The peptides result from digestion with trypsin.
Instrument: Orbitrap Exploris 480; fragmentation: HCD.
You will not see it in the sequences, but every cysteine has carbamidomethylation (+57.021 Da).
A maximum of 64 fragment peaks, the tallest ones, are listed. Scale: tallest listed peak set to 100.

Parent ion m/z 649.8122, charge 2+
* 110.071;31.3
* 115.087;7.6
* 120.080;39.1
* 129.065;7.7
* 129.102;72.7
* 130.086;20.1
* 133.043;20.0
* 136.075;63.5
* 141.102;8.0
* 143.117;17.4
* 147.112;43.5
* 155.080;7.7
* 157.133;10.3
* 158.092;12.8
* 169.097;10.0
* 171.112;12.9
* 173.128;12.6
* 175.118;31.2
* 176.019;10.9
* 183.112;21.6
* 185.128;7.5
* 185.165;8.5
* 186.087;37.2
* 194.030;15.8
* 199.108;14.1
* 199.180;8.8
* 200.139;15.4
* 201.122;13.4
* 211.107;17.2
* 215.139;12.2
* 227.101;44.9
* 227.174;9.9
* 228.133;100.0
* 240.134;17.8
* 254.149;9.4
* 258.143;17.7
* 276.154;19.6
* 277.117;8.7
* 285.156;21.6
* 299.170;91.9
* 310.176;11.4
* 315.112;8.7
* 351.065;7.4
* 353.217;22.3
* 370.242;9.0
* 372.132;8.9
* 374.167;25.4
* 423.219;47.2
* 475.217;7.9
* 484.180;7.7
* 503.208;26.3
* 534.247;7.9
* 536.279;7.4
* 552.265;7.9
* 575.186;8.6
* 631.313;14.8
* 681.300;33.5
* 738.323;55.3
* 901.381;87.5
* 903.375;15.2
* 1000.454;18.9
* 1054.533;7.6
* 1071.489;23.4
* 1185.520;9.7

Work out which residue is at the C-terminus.
Lysine [K].

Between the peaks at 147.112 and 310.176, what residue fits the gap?
The gap is 163.064, which matches tyrosine (Y), residue mass 163.063.

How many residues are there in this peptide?
11 residues in total.

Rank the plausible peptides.
INAVYGPCNYK (99%)

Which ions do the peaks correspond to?
147.11: y1 +K; 310.18: y2 +Y; 681.30: y5 +PCN; 738.32: y6 +G; 901.38: y7 +Y; 1000.45: y8 +V; 1071.49: y9 +A; 1185.52: y10 +N; 228.13: b2 +IN; 299.17: b3 +A; 129.10: y1-H2O; 130.09: y1-NH3; 211.11: b2-NH3; 200.14: a2; 143.12: int AV-CO; 155.08: int GP; 158.09: int NA-CO; 171.11: int AV; 186.09: int NA; 285.16: int NAV; 315.11: int GPC; 372.13: int PCN; 133.04: C(cam) immonium; 136.08: Y immonium

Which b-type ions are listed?
b2 and b3.

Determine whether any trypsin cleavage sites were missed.
There are none.